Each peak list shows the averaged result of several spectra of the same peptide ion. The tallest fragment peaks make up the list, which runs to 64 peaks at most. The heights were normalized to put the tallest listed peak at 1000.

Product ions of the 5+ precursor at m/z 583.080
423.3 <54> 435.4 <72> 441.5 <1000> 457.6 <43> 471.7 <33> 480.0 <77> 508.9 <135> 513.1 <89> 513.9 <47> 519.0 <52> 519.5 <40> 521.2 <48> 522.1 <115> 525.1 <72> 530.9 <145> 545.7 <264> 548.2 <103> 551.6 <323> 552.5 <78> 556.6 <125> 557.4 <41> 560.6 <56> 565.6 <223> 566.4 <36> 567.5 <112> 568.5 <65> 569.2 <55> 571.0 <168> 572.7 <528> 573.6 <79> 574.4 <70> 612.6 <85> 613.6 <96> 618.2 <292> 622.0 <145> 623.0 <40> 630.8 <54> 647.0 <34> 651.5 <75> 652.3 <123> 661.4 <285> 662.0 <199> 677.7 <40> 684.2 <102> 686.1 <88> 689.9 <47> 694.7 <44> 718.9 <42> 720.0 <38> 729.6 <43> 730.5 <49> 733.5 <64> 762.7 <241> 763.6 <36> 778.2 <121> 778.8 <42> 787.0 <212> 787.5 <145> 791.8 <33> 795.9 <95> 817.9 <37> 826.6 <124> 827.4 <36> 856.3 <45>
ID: YEHANDDNTSLQSDPEGEKIHTGLLK
Certainty: 0.99
Runners-up: -
Intensity explained: 25%
Backbone bonds with an ion: 4 of 25
Stretches of unproven order: Y1-T9, S10-L11, S13-D14, P15-K26
Ions assigned:
- 551.6: y15^3
- 618.2: y17^3
- 661.4: y12^2
- 762.7: y14^2
- 787.0: b14-H2O^2
- 530.9: b9^2
- 508.9: y14^3
- 826.6: y15^2
- 795.9: b14^2

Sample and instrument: The sample originates from Rattus norvegicus. The technique used to fragment the peptides was CID. Low-resolution MS/MS; allow 0.5 m/z on fragment masses.